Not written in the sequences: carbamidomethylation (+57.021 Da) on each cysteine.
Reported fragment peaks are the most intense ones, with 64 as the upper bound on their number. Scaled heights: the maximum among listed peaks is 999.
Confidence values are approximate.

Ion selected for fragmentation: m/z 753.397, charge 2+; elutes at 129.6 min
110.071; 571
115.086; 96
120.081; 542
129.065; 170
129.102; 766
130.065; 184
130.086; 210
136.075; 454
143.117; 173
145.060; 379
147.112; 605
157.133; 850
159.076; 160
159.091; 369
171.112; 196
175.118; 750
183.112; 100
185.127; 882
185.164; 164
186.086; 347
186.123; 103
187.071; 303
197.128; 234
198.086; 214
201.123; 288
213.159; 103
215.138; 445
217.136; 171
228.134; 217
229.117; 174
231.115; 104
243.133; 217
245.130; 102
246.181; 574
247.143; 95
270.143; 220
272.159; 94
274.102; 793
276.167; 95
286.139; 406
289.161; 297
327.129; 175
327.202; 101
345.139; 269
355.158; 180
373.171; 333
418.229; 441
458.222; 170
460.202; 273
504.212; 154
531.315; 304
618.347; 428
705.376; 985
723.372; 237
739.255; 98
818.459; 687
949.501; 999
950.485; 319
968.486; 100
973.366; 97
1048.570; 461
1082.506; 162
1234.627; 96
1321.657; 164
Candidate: LASGEVMISSLGDVK - 99%
Modified residues: none
Chemical formula: C64H112N16O23S
Protein: Methanethiol oxidase (SELENBP1, Q13228)
Peaks accounted for:
m/z 147.112: y1 +K
m/z 246.181: y2 +V
m/z 418.229: y4 +GD
m/z 531.315: y5 +L
m/z 618.347: y6 +S
m/z 705.376: y7 +S
m/z 818.459: y8 +I
m/z 949.501: y9 +M
m/z 1048.570: y10 +V
m/z 1234.627: y12 +GE
m/z 1321.657: y13 +S
m/z 185.127: b2 +LA
m/z 272.159: b3 +S
m/z 458.222: b5 +GE
m/z 129.102: y1-H2O
m/z 130.086: y1-NH3
m/z 157.133: a2
m/z 274.102: SGE internal
m/z 286.139: GEV internal
m/z 345.139: ASGE internal
m/z 373.171: SGEV internal

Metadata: Derived from Homo sapiens. Experimental condition: material: colon mucosa biopsy; clinical group: rheumatoid arthritis, gastrointestinal healthy; method: label-free LC-MS/MS, Q Exactive Plus, positive DDA. Fragmentation type: HCD.